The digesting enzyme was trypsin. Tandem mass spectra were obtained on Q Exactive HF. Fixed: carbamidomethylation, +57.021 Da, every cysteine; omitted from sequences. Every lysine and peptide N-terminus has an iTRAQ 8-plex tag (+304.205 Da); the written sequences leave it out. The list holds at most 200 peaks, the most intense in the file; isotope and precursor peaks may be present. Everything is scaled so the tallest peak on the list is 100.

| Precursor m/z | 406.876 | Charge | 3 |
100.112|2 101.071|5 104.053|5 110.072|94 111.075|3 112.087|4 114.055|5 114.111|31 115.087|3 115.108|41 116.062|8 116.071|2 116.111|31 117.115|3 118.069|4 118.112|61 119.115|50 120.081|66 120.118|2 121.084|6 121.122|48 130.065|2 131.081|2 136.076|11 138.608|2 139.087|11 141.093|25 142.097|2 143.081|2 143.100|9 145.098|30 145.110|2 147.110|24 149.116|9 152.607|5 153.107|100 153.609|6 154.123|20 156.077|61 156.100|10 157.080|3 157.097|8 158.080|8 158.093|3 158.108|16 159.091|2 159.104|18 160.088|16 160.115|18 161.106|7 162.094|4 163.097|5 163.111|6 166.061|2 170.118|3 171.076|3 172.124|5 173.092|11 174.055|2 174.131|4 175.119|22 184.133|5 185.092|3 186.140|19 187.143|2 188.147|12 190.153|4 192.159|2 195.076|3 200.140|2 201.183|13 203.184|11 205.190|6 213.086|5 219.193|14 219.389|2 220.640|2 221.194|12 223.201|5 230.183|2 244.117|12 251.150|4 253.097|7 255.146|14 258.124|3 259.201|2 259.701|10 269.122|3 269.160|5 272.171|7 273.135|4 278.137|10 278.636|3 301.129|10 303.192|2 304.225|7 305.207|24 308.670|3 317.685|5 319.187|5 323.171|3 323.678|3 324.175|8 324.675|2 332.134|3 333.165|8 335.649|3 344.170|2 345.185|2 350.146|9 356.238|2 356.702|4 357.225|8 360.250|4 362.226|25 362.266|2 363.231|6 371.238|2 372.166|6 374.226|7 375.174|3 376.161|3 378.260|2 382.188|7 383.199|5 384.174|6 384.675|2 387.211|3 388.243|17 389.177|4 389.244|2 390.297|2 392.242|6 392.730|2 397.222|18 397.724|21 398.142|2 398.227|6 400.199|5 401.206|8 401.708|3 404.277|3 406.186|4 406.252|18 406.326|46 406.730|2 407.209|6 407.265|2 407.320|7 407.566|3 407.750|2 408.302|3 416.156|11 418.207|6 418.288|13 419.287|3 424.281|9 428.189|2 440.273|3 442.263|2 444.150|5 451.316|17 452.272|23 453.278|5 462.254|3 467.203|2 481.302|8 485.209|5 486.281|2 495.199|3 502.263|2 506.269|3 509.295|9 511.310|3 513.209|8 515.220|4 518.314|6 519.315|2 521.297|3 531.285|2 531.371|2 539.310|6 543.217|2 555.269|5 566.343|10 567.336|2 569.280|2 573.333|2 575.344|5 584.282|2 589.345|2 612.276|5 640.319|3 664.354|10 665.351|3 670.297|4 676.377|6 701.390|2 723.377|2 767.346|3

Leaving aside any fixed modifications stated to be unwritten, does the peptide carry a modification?
No.

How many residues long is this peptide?
7 residues.

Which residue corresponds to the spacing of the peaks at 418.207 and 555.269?
Observed difference: 137.062. Matching residue: histidine (H). Residue mass: 137.059.

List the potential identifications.
FPDHYVH - almost certain, 99%

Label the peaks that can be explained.
m/z 156.077: y1
m/z 255.146: y2
m/z 418.207: y3
m/z 555.269: y4
m/z 278.137: y4++
m/z 670.297: y5
m/z 335.649: y5++
m/z 767.346: y6
m/z 384.174: y6++
m/z 452.272: b1
m/z 664.354: b3
m/z 401.206: b4++
m/z 400.199: y3-H2O
m/z 375.174: y6-H2O++
m/z 424.281: a1
m/z 350.146: int PDH
m/z 416.156: int DHY
m/z 513.209: int PDHY
m/z 515.220: int DHYV
m/z 612.276: int PDHYV
m/z 110.072: immonium H
m/z 136.076: immonium Y
m/z 114.111: tag reporter
m/z 115.108: tag reporter
m/z 116.111: tag reporter
m/z 117.115: tag reporter
m/z 118.112: tag reporter
m/z 119.115: tag reporter
m/z 120.118: tag reporter
m/z 121.122: tag reporter
m/z 111.075: immonium H M+1
m/z 157.080: y1 M+1
m/z 278.636: y4++ M+1
m/z 384.675: y6++ M+1
m/z 401.708: b4++ M+1
m/z 453.278: b1 M+1

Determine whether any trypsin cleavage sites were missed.
No, none.

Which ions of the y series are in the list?
y1, y2, y3, y4, y5 and y6.

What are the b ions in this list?
b1, b3 and b4.